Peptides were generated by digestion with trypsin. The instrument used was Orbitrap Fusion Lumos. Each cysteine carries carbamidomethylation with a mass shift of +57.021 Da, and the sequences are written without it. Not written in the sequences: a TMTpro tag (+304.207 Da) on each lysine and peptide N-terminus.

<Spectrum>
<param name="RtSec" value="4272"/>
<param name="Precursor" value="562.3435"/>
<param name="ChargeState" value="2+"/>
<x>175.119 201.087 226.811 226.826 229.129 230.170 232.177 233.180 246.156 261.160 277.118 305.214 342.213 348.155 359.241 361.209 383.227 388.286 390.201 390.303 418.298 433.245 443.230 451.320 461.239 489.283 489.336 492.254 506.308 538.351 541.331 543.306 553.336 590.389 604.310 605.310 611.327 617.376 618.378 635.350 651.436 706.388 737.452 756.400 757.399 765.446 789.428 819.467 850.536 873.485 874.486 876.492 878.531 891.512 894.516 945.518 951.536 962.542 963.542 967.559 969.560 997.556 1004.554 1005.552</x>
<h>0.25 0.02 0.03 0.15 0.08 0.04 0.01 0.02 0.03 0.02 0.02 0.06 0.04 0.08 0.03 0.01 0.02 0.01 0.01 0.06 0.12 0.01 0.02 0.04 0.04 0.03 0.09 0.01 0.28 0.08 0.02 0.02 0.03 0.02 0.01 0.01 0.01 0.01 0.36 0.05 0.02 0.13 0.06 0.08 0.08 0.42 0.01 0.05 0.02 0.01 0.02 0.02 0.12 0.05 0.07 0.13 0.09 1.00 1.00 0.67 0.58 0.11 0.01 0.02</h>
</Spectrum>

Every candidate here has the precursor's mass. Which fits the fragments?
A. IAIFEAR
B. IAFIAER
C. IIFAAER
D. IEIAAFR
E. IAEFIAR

IAEFIAR, listed as E. The counts of b and y ions that match are 7 for A, 5 for B, 3 for C, 3 for D and 11 for E.

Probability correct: 99%
What each peak is:
175.119 → y1
229.129 → y2-NH3
246.156 → y2
305.214 → intact tag
342.213 → y3-NH3
348.155 → internal AEF
359.241 → y3
390.201 → internal EFI
390.303 → a1
418.298 → b1
461.239 → internal AEFI
489.283 → y4-NH3
489.336 → b2
506.308 → y4
553.336 → prec-H2O(2+)
590.389 → a3
618.378 → b3
635.350 → y5
706.388 → y6
737.452 → a4
765.446 → b4
850.536 → a5
878.531 → b5